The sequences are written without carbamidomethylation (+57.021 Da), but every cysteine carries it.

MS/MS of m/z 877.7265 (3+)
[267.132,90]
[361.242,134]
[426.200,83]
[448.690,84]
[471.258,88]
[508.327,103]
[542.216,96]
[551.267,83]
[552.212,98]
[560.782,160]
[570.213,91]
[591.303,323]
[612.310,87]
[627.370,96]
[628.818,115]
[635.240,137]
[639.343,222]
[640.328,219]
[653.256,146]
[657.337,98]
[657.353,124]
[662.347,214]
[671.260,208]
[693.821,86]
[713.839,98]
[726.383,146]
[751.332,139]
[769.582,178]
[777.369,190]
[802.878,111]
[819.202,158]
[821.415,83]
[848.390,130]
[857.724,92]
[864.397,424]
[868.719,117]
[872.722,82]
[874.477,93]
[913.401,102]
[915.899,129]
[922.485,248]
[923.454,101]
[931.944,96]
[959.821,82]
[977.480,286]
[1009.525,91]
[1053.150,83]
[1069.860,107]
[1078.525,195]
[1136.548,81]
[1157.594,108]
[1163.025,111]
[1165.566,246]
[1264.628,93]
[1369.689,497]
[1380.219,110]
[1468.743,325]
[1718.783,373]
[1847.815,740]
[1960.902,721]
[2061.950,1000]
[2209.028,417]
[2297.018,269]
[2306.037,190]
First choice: GSYDFTLEAFNSYSEYMQHTIK, probability 90%
Molecular formula: C119H167N27O39S
Calculated mass: 2630.1635 Da
Precursor error: -2.2 ppm
Bonds covered: 8 of 21
Source protein: Complement component C8 beta chain (LOC116045616, A0A8D0AA01)
Protein positions: 225-246
Measured neutral mass: 2630.158 Da
Assignments:
361.242 → y3
552.212 → b5-H2O
570.213 → b5
653.256 → b6-H2O
671.260 → b6
693.821 → y11++
913.401 → b8
915.899 → y15-NH3++
1136.548 → y9
1718.783 → y14
1847.815 → y15
1960.902 → y16
2061.950 → y17
2209.028 → y18
2306.037 → y19-H2O
Likely interfering peptide: TLQQSVSPVTDNVVSTISDATSDLR/3 at m/z 878.44, with b4 471.258, b6 657.353, y6 662.347, y7 777.369, y8 864.397, y9 977.480, y11 1165.566, y12 1264.628, b13 1369.689

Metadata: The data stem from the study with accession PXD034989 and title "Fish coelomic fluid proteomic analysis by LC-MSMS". Digestion enzyme: trypsin. Data were collected on timsTOF Pro.